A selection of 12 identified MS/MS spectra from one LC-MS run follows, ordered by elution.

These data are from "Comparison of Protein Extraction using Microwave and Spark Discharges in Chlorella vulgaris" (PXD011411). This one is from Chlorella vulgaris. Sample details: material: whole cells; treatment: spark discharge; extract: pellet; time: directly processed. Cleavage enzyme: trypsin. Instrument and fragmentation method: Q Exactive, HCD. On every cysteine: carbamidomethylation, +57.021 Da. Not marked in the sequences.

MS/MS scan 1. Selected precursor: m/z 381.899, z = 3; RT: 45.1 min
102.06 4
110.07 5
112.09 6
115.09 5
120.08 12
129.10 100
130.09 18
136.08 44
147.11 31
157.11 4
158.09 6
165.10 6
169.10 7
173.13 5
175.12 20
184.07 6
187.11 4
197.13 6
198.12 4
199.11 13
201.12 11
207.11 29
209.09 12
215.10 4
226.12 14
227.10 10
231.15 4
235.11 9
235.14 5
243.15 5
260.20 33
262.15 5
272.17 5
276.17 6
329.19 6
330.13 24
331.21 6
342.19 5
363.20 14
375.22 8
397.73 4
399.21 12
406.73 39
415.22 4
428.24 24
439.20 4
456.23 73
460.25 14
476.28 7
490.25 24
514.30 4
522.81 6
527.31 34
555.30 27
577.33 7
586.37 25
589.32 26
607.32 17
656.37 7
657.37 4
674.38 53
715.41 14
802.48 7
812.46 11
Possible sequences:
- VNKKPTLTSR, probability 99%
Peaks accounted for: y6 = 674.38; y1 = 175.12; y3 = 363.20; y6-H2O = 656.37; y5 = 577.33; y7 = 802.48; y4 = 476.28; y1-NH3 = 158.09; y9 2+ = 522.81; immonium R-NH3 = 112.09; y2 = 262.15; y9-NH3 2+ = 514.30; y1-H2O = 157.11

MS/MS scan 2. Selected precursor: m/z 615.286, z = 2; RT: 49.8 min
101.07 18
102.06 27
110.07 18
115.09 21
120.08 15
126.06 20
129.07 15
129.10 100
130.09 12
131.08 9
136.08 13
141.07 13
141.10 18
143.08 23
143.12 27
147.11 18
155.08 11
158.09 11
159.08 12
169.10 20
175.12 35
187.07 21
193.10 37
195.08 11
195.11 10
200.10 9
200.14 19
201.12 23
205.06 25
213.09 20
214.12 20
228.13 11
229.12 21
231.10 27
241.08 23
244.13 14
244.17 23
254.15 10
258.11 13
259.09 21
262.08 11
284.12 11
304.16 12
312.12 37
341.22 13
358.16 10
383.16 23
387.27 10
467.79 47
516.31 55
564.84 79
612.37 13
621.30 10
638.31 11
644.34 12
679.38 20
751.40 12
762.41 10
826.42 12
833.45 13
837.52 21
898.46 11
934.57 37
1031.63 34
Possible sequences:
- M(ox)GGAAM(ox)YELVR, probability 90%
Peaks accounted for: y4 = 516.31; y1 = 175.12; immonium E = 102.06; b2 = 205.06; y5 = 679.38; immonium Y = 136.08; y7-CH4SO = 833.45; b2-CH4SO = 141.07; y6 = 826.42; b3 = 262.08; y1-NH3 = 158.09; y3 = 387.27; y6-CH4SO = 762.41

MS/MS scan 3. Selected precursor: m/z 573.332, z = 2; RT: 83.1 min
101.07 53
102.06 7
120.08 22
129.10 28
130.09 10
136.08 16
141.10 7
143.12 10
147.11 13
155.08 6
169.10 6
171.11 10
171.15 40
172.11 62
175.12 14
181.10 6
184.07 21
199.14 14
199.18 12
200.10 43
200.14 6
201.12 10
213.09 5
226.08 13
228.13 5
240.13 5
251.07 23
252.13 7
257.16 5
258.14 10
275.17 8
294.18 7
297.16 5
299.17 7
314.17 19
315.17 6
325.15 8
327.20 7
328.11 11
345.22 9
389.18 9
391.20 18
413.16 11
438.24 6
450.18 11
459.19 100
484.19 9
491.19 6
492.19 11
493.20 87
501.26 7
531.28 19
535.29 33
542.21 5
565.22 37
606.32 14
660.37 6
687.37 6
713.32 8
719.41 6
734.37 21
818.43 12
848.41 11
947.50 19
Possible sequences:
- VVDLLAPYQK, probability 99%
Peaks accounted for: immonium Q = 101.07; a2 = 171.15; y4 = 535.29; y1-H2O = 129.10; b3 = 314.17; immonium Y = 136.08; b2 = 199.14; y5 = 606.32; y1 = 147.11; y1-NH3 = 130.09; y2-NH3 = 258.14; y2 = 275.17; y3 = 438.24; y6 = 719.41; y2-H2O = 257.16

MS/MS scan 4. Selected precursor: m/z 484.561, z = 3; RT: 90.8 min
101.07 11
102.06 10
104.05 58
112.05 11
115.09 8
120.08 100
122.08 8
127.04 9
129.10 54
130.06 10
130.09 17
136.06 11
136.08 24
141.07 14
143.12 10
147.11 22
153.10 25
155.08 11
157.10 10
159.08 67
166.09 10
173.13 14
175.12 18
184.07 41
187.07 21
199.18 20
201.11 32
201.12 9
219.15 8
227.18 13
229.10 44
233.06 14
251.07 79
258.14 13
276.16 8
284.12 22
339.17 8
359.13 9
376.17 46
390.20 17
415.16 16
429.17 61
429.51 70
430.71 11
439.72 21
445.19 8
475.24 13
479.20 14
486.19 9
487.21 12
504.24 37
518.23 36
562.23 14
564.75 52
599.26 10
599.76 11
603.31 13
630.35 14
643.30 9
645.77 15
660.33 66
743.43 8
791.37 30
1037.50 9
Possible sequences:
- DAPMFVMGVNNEK, probability 99%
Peaks accounted for: immonium F = 120.08; a2 = 159.08; y6 = 660.33; immonium M = 104.05; y1-H2O = 129.10; int(PMF) = 376.17; y4 = 504.24; y7 = 791.37; y1 = 147.11; b3 = 284.12; b2 = 187.07; y1-NH3 = 130.09; y3 = 390.20; b4 = 415.16; b5 = 562.23; y5 = 603.31; y2-H2O = 258.14; y4-NH3 = 487.21; immonium E = 102.06; y9 = 1037.50; y2 = 276.16

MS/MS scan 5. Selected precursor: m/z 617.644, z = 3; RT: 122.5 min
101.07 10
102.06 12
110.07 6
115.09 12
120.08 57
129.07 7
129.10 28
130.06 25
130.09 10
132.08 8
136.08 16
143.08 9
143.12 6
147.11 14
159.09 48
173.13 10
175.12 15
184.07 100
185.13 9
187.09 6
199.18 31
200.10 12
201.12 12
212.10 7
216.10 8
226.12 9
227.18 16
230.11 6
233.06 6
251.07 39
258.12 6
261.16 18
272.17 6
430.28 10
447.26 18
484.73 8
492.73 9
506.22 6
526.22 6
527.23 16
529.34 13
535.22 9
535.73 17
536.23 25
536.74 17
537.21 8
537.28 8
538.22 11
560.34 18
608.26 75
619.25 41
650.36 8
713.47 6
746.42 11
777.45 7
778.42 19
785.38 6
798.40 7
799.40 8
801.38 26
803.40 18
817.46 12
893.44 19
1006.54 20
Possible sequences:
- AAGATQFGSGWAWLSVNK, probability 90%
Peaks accounted for: immonium F = 120.08; immonium W = 159.09; y1-H2O = 129.10; y2 = 261.16; y5 = 560.34; y4 = 447.26; y1 = 147.11; a2 = 115.09; y7 = 817.46; b3 = 200.10; y6 = 746.42; immonium Q = 101.07; y1-NH3 = 130.09; b2 = 143.08; int(GAT-H2O) = 212.10; int(GAT) = 230.11

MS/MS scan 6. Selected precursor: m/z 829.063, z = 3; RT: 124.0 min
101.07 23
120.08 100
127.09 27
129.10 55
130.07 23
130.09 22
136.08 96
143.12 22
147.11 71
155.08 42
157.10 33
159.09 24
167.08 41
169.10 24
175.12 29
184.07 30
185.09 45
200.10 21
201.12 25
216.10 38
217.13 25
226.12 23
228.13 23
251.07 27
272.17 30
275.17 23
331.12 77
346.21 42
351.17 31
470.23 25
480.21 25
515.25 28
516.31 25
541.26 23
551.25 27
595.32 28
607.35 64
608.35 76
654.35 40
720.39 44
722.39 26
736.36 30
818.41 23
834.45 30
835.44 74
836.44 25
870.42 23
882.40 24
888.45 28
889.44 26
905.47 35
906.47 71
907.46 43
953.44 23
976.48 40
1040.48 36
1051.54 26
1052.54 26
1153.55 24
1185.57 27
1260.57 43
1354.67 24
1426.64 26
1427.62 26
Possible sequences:
- TNDLAGDGTTTATILSAAM(ox)IAEGM(ox)K, probability 90%
Peaks accounted for: b3 = 331.12; y1 = 147.11; y1-H2O = 129.10; y10-CH4SO = 976.48; b2 = 216.10; y10 = 1040.48; y3 = 351.17; b5 = 515.25; y5 = 551.25; y9-CH4SO = 889.44; y4 = 480.21; y11 = 1153.55; y8 = 882.40; y9 = 953.44; y8-CH4SO = 818.41; y1-NH3 = 130.09

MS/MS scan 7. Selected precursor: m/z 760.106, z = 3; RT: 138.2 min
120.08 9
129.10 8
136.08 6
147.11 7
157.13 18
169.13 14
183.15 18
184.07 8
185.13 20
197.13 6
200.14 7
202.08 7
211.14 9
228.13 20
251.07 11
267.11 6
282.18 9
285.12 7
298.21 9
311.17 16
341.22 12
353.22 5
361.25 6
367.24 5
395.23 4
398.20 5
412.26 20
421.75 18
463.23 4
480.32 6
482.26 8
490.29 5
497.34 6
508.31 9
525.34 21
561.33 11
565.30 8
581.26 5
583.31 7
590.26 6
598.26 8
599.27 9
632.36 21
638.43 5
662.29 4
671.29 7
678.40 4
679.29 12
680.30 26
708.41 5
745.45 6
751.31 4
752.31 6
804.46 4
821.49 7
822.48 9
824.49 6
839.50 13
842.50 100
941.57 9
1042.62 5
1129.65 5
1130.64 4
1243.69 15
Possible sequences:
- ALLNIISNPVNSTVPIAAETLK, probability 99%
Peaks accounted for: y8 = 842.50; b5 = 525.34; y6 = 632.36; b4 = 412.26; int(LN) = 228.13; b2 = 185.13; int(PI-CO) = 183.15; y8 2+ = 421.75; a2 = 157.13; int(NPV) = 311.17; y12 = 1243.69; int(PV-CO) = 169.13; b8 = 839.50; int(LLN) = 341.22; y5 = 561.33; int(PI) = 211.14; b8-NH3 = 822.48; b3 = 298.21; y9 = 941.57; int(PIA) = 282.18; b5-NH3 = 508.31; int(PIAAE) = 482.26; y1-H2O = 129.10; int(SN-H2O) = 184.07; y1 = 147.11; int(SN) = 202.08; int(PIAAET) = 583.31; int(LN-CO) = 200.14; b8-H2O = 821.49; y3 = 361.25; y7 = 745.45; y8-H2O = 824.49; int(PV) = 197.13; a5 = 497.34; b6 = 638.43; int(SNPV) = 398.20; y11 = 1129.65; int(PIAA) = 353.22; y4 = 490.29; y10 = 1042.62; b4-NH3 = 395.23

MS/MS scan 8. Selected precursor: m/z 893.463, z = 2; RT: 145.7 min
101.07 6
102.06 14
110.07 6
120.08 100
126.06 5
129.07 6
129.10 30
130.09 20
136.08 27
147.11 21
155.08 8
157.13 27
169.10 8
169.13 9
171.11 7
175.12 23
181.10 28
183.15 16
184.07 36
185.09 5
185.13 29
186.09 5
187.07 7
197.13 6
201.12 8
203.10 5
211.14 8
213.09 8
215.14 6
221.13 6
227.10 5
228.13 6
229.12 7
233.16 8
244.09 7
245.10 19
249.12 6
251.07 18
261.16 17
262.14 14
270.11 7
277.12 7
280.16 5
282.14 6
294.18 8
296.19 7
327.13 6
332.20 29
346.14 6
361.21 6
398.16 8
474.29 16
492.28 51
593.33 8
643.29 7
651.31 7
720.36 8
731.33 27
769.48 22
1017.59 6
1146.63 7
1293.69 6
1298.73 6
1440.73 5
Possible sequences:
- M(ox)PTFFETFPVVLVDK, probability 99%
Peaks accounted for: immonium F = 120.08; y1-H2O = 129.10; b2-CH4SO = 181.10; y7 = 769.48; y1 = 147.11; y1-NH3 = 130.09; b2 = 245.10; y4 = 474.29; y2 = 262.14; immonium E = 102.06; int(PVV) = 296.19; y10 = 1146.63; y9 = 1017.59; y11 = 1293.69; y3 = 361.21; b3-CH4SO = 282.14; b3 = 346.14

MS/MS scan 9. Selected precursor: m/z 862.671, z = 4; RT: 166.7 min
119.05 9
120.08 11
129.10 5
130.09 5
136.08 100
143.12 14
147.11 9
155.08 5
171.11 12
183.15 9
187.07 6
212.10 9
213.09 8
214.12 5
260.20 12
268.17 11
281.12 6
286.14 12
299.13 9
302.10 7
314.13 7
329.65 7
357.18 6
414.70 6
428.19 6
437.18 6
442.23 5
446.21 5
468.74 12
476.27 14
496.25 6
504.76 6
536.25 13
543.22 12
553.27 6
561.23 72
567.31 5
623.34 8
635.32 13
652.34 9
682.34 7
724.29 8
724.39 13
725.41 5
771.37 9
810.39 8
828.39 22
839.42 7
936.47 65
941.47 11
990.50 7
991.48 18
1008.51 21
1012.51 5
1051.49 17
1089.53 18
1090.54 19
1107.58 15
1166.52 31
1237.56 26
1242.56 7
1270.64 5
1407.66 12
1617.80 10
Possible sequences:
- VNGGPAGVGLDAVYPGGSFDPLGLADDPDTFSELK, probability 99%
Peaks accounted for: immonium Y = 136.08; int(PGGSFD) = 561.23; y8 = 936.47; y10 = 1166.52; y11 = 1237.56; b12 = 1008.51; b12-NH3 = 991.48; y21 2+ = 1089.53; y9 = 1051.49; b13 = 1107.58; y4 = 476.27; int(GL-CO) = 143.12; b8-NH3 = 635.32; b7-NH3 = 536.25; y6 = 724.39; y13 = 1407.66; y8 2+ = 468.74; int(GLD) = 286.14; y2 = 260.20; int(GL) = 171.11; immonium F = 120.08; int(PLG) = 268.17; y15 = 1617.80; y1 = 147.11; int(PGGS) = 299.13; int(GGP) = 212.10; b8 = 652.34; y5 = 623.34; int(DP) = 213.09; int(ADD) = 302.10; b12-H2O = 990.50; int(PDT) = 314.13; y7 = 839.42; int(GLDA) = 357.18; b6 = 496.25; b7 = 553.27; int(DA) = 187.07; y1-H2O = 129.10; b14 = 1270.64; int(GP) = 155.08; int(PLGLAD) = 567.31; y1-NH3 = 130.09; b2 = 214.12

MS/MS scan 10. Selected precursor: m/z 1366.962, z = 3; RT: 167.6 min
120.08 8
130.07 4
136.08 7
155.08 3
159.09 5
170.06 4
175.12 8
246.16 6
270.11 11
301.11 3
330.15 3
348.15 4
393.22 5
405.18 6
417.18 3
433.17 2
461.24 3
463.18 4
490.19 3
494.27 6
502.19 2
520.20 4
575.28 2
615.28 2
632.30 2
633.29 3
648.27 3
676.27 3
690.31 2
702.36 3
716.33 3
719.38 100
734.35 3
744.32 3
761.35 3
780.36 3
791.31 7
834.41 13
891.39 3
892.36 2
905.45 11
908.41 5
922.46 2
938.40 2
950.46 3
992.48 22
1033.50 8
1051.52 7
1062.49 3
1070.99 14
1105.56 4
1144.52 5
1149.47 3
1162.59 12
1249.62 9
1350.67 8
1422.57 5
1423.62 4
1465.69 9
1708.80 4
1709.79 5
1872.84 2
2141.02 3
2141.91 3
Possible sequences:
- FLGPYSDGLTPSYLNGEFPGDYGWDTSGLSADPQTFAR, probability 99%
Peaks accounted for: y6 = 719.38; y9 = 992.48; y20 2+ = 1070.99; y7 = 834.41; y11 = 1162.59; int(PGD) = 270.11; y8 = 905.45; y12 = 1249.62; y14 = 1465.69; y1 = 175.12; immonium F = 120.08; y13 = 1350.67; b10-H2O = 1033.50; b10 = 1051.52; immonium Y = 136.08; y2 = 246.16; y4 = 494.27; int(GPYS) = 405.18; immonium W = 159.09; y3 = 393.22; y16 M+1 = 1709.79; y21 2+ = 1144.52; y10 = 1105.56; int(PYSDG) = 520.20; int(PYSD) = 463.18; y16 = 1708.80; int(PYS) = 348.15; b9 = 950.46; y6-NH3 = 702.36; int(GP) = 155.08; int(PYSDGL) = 633.29; int(WDTS) = 490.19; int(FPGD) = 417.18; int(NGE) = 301.11; int(PYS-H2O) = 330.15; int(PGDYGW) = 676.27; b7 = 780.36; int(PSYL) = 461.24; int(PGDY) = 433.17; int(PSYLNG) = 632.30; int(PSYLN) = 575.28

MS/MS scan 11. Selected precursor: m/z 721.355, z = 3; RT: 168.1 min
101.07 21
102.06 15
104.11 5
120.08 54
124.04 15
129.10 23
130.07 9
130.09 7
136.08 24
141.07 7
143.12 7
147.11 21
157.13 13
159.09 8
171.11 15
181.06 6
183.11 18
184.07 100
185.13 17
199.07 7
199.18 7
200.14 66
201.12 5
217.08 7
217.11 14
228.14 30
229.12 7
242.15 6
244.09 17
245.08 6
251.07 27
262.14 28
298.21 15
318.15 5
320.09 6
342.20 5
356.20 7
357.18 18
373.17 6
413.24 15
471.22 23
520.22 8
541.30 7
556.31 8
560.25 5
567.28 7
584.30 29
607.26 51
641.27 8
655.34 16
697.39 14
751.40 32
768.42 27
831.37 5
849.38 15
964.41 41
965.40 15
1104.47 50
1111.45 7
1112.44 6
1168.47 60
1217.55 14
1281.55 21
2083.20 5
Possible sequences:
- NLQDIIAILGM(ox)DELSEEDK, probability 99%
Peaks accounted for: a2 = 200.14; y10 = 1168.47; y5 = 607.26; y10-CH4SO = 1104.47; y8 = 964.41; b7-NH3 = 751.40; b2 = 228.14; b5 = 584.30; y2 = 262.14; b7 = 768.42; b4 = 471.22; y1-H2O = 129.10; y11 = 1281.55; y1 = 147.11; immonium Q = 101.07; int(LQD) = 357.18; int(LS-H2O) = 183.11; int(IA) = 185.13; int(QD) = 244.09; immonium E = 102.06; y7 = 849.38; int(LG) = 171.11; int(DIIA) = 413.24; int(IIA) = 298.21; y11-CH4SO = 1217.55; b6 = 697.39; int(IA-CO) = 157.13; y4 = 520.22; y11 2+ = 641.27; y9 = 1111.45; y1-NH3 = 130.09; int(DI) = 229.12; int(SE-H2O) = 199.07; int(SE) = 217.08; b3 = 356.20; b5-NH3 = 567.28; int(LG-CO) = 143.12; int(GM(ox)D) = 320.09; y3-H2O = 373.17; int(DE) = 245.08; int(LQ) = 242.15; int(LGM(ox)) = 318.15; y7-H2O = 831.37; int(DII) = 342.20; int(LS) = 201.12

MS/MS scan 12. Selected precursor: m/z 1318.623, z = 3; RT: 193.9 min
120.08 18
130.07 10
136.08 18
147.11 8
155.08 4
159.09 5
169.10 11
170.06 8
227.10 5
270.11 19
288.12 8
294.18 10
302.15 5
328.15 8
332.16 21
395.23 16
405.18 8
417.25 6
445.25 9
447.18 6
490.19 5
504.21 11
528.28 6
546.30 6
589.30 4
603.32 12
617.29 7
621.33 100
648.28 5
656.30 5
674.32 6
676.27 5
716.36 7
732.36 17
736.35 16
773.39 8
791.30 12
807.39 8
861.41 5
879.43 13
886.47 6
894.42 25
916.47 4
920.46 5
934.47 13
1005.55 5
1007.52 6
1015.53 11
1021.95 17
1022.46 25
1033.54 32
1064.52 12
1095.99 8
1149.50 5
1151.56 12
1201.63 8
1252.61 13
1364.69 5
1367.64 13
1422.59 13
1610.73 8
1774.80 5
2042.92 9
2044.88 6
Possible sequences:
- FLGPFSDGLVPAYLTGEFPGDYGWDTSGLSADPETFK, probability 99%
Peaks accounted for: y5 = 621.33; b10 = 1033.54; y8 = 894.42; y19 2+ M+1 = 1022.46; int(PFS) = 332.16; int(PGD) = 270.11; immonium F = 120.08; immonium Y = 136.08; y19 2+ = 1021.95; y3 = 395.23; y6 = 736.35; y12 = 1252.61; b9 = 934.47; y13 = 1367.64; y10 = 1064.52; y11 = 1151.56; y5-H2O = 603.32; int(PA) = 169.10; b10-H2O = 1015.53; int(PFSDG) = 504.21; y2 = 294.18; int(PAYL) = 445.25; b12 = 1201.63; y7 = 807.39; y15 = 1610.73; y1 = 147.11; int(TGE) = 288.12; int(PET) = 328.15; int(PAYLT) = 546.30; b13 = 1364.69; int(PE) = 227.10; immonium W = 159.09; int(PGDYGW) = 676.27; int(GPF) = 302.15; int(WDTS) = 490.19; int(GP) = 155.08